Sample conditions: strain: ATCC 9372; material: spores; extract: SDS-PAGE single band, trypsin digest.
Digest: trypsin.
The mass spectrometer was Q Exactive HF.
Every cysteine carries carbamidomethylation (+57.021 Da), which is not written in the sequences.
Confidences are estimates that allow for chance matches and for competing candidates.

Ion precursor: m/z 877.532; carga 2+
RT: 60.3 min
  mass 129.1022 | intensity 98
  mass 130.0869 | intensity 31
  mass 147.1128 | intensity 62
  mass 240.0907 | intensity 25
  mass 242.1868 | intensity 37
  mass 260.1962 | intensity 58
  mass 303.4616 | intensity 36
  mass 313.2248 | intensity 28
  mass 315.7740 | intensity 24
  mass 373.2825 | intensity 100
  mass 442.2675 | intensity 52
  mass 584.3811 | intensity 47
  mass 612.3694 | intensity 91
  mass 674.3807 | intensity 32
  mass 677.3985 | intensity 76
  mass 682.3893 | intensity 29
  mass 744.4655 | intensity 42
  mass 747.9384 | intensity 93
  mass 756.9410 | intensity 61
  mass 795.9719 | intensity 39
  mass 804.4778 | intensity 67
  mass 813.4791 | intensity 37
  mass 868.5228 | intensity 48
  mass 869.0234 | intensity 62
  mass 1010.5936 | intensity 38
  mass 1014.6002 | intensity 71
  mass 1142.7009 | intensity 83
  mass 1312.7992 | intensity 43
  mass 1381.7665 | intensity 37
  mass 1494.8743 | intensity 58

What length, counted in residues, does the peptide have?
Number of residues: 17.

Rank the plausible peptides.
- KLAEGIKNGVGNSILIK (very high)

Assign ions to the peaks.
y3 at 373.2825, y1-18 at 129.1022, b15^2 at 747.9384, b6 at 612.3694, y11 at 1142.7009, y10 at 1014.6002, b16^2 at 804.4778, parent-17^2 at 869.0234, y1 at 147.1128, y15^2 at 756.9410, y2 at 260.1962, b15 at 1494.8743, b4 at 442.2675, parent-18^2 at 868.5228, a6 at 584.3811, y13 at 1312.7992, y7 at 744.4655, b16-17^2 at 795.9719, b10 at 1010.5936, b14 at 1381.7665, b2 at 242.1868, y16^2 at 813.4791, y1-17 at 130.0869, b14-18^2 at 682.3893, b3 at 313.2248

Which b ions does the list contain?
b2, b3, b4, b6, b10, b14, b15 and b16.